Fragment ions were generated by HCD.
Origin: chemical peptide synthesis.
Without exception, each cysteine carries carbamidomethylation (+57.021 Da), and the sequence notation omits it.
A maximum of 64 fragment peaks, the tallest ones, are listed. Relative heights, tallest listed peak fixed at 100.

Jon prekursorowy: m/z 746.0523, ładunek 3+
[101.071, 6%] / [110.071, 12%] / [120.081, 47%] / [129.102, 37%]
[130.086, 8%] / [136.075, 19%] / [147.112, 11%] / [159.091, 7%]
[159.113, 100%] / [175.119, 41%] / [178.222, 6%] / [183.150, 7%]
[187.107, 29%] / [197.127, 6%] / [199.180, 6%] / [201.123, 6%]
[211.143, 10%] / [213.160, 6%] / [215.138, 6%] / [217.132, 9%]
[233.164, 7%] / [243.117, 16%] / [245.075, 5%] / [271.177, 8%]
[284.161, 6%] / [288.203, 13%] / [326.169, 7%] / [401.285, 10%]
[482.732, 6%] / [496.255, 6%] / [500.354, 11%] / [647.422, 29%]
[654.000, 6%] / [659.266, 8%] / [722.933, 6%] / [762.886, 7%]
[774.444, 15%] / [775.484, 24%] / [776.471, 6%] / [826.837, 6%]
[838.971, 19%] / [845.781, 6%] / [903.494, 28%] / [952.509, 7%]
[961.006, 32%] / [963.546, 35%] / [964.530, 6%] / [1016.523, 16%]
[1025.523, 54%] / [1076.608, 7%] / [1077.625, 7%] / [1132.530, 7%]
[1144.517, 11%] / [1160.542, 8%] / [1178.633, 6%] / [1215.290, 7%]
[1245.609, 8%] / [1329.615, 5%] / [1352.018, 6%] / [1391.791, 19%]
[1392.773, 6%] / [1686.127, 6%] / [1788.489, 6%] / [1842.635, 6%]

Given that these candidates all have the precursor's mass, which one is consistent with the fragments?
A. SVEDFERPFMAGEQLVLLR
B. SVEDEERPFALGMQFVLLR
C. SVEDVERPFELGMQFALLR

Result: B, SVEDEERPFALGMQFVLLR.

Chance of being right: 99%
Peaks accounted for:
| m/z | ion |
|---|---|
| 101.071 | Imm-Q |
| 120.081 | Imm-F |
| 159.113 | a2 |
| 175.119 | y1 |
| 187.107 | b2 |
| 213.160 | internal VL |
| 245.075 | internal ED |
| 271.177 | y2-NH3 |
| 288.203 | y2 |
| 401.285 | y3 |
| 500.354 | y4 |
| 647.422 | y5 |
| 774.444 | y13 2+ |
| 775.484 | y6 |
| 838.971 | y14 2+ |
| 903.494 | y15 2+ |
| 961.006 | y16 2+ |
| 963.546 | y8 |
| 1016.523 | y17-H2O 2+ |
| 1025.523 | y17 2+ |
| 1132.530 | a10 |
| 1160.542 | b10 |
| 1391.791 | y12 |